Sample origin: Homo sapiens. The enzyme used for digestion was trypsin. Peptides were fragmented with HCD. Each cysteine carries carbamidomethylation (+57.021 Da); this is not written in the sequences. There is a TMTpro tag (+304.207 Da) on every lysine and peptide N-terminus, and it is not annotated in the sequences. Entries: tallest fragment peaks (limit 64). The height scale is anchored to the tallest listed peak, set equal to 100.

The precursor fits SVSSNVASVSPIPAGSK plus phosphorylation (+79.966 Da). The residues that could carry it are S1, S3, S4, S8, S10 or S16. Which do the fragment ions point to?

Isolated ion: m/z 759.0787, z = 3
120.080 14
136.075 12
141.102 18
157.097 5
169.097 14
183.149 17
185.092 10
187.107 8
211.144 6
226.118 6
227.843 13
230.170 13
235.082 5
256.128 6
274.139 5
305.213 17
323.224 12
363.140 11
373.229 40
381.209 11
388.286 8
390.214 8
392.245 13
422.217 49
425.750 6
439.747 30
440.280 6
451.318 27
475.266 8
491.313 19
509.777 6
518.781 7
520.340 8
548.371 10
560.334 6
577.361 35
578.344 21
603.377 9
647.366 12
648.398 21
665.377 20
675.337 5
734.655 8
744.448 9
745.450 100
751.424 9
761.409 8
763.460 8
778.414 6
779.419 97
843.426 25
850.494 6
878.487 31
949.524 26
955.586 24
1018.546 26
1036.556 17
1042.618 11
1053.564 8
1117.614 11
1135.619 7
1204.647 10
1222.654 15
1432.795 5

Compatible with y5++ at 422.217, y5 at 843.426 and y7 at 1053.564: S16. Not compatible: S10. Take y5++ at 422.217, y5 at 843.426 and b8 at 1036.556: this evidence fits S16 and not S8. Checked against y5++ at 422.217, b5 at 779.419 and b6 at 878.487: S16 fits, no fit for S4. The site is S16: SVSSNVASVSPIPAGS(+79.97)K.

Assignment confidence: 0.99
Interpreted peaks: {"451.318": "y1", "675.337": "y3", "843.426": "y5", "422.217": "y5++", "1053.564": "y7", "392.245": "b1", "491.313": "b2", "578.344": "b3", "665.377": "b4", "779.419": "b5", "878.487": "b6", "949.524": "b7", "1036.556": "b8", "1135.619": "b9", "1222.654": "b10", "1432.795": "b12", "520.340": "y2-H3PO4", "577.361": "y3-H3PO4", "648.398": "y4-H3PO4", "745.450": "y5-H3PO4", "373.229": "y5-H3PO4++", "955.586": "y7-H3PO4", "1042.618": "y8-H3PO4", "560.334": "b3-H2O", "647.366": "b4-H2O", "761.409": "b5-H2O", "1018.546": "b8-H2O", "1117.614": "b9-H2O", "1204.647": "b10-H2O", "751.424": "a5", "850.494": "a6", "141.102": "int. PA-CO", "157.097": "int. SP-CO", "169.097": "int. PA", "183.149": "int. PI-CO", "185.092": "int. SP", "187.107": "int. VS", "211.144": "int. PI", "226.118": "int. PAG", "256.128": "int. VSS-H2O", "274.139": "int. VSS", "305.213": "tag ion"}